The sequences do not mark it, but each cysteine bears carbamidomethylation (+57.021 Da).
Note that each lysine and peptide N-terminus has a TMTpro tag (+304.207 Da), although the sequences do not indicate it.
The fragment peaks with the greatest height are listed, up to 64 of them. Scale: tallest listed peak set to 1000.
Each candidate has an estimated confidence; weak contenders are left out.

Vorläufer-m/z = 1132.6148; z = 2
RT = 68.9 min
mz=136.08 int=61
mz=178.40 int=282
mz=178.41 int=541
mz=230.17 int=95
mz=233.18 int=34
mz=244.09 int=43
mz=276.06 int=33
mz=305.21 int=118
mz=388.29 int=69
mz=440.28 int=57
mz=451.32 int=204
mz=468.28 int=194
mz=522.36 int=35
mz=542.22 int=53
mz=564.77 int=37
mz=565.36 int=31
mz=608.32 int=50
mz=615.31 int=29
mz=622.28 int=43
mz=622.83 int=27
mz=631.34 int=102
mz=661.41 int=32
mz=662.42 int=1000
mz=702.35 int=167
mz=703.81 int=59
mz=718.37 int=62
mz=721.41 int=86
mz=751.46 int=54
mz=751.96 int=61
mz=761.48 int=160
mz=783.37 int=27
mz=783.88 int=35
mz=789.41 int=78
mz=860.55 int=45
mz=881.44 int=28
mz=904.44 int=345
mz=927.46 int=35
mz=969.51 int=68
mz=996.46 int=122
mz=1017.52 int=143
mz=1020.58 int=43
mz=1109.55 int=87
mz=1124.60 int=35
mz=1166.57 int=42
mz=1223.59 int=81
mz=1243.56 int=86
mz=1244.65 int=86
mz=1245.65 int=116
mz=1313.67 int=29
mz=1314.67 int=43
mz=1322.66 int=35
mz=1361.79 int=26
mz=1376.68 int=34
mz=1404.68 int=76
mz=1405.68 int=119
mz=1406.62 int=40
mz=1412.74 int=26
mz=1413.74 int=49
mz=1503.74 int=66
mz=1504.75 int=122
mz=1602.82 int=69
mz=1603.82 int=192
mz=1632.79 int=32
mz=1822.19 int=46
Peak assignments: 451.32 [y1 +K] | 565.36 [y2 +N] | 662.42 [y3 +P] | 761.48 [y4 +V] | 860.55 [y5 +V] | 1020.58 [y6 +C] | 468.28 [b1 +Y] | 631.34 [b2 +Y] | 718.37 [b3 +S] | 789.41 [b4 +A] | 904.44 [b5 +D] | 1017.52 [b6 +I] | 1244.65 [b8 +NL] | 1404.68 [b9 +C] | 1503.74 [b10 +V] | 1602.82 [b11 +V] | 440.28 [a1] | 1376.68 [a9] | 136.08 [immonium Y] | 305.21 [whole tag] | 1245.65 [b8 13C] | 1405.68 [b9 13C]
Peptide call: YYSADINLCVVPNK
Estimated probability: 99%
Chemical formula: C90[13C]14H164N20[15N]4O29S
Theoretical neutral mass: 2263.2168 Da
Mass error: -0.8 ppm
Explained intensity: 51%
Bond coverage: 12 of 13
From protein: Alpha- and gamma-adaptin-binding protein p34 (AAGAB, Q6PD74)
Position in protein: 53-66
Observed mass: 2263.215 Da

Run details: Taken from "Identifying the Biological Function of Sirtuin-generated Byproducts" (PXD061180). Biological source: Homo sapiens. The study asks whether O-acetyl-ADP-ribose, a byproduct of sirtuin deacetylation, and related metabolites bind proteins. HCT116 cell lysates were treated with water or each metabolite, heated over a temperature gradient, and the soluble proteome was quantified in one TMTpro multiplex using a proteome integral solubility (PISA) assay. The runs are basic reversed-phase fractions of that single multiplex. Sample conditions: strain: HCT116; material: cell lysate; extract: soluble fraction after 48-58 °C heat gradient; multiplexed treatments: water control, O-acetyl-ADP-ribose, ADP-ribose, nicotinamide, NAD, AMP (1 mM each). Protease for the digest: trypsin. MS instrument: Orbitrap Fusion Lumos | fragmentation: HCD.